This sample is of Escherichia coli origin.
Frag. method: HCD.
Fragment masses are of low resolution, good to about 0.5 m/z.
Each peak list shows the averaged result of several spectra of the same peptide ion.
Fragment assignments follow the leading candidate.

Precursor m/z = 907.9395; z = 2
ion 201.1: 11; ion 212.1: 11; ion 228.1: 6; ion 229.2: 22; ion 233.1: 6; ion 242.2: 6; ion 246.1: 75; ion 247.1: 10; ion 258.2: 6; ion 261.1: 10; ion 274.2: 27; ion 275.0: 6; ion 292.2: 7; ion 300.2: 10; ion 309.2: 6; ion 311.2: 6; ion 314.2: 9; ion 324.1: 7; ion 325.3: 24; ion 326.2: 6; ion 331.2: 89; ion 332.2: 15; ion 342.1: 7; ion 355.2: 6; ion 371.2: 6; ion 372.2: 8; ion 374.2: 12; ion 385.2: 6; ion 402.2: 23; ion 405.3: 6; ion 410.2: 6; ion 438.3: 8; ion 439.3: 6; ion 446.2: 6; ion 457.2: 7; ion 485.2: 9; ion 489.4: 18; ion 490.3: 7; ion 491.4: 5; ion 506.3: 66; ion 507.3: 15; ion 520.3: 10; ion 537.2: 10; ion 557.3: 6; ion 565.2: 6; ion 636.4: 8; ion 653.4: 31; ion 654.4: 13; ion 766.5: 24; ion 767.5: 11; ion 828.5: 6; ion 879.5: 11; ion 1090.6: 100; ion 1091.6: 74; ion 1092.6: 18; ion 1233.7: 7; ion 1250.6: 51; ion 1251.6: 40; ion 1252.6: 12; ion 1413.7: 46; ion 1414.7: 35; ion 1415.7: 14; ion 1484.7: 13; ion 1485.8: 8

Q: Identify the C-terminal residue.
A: Arginine (R)

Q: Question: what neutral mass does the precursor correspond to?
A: First m/z − 1.00728, then × 2: 1813.864 Da.

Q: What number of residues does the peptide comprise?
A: Residue count: 15.

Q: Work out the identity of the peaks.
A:
* 506.3 = y4
* 653.4 = y5 +F
* 766.5 = y6 +L
* 879.5 = y7 +I
* 1090.6 = y9 +PN
* 1250.6 = y10 +C[+57.0215]
* 1413.7 = y11 +Y
* 1484.7 = y12 +A
* 274.2 = b2 +C[+57.0215]L
* 331.2 = b3 +G
* 402.2 = b4 +A
* 565.2 = b5 +Y
* 228.1 = y2-H2O
* 229.2 = y2-NH3
* 489.4 = y4-NH3
* 636.4 = y5-NH3
* 1233.7 = y10-NH3
* 385.2 = b4-NH3
* 374.2 = a4
* 537.2 = a5
* 246.1 = y2 or a2
* 490.3 = y4-NH3 13C
* 507.3 = y4 13C
* 654.4 = y5 13C
* 767.5 = y6 13C
* 1091.6 = y9 13C
* 1251.6 = y10 13C
* 1414.7 = y11 13C
* 1485.8 = y12 13C

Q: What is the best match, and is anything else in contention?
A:
  C[+57.0215]LGAYC[+57.0215]PNILFPYAR - 99%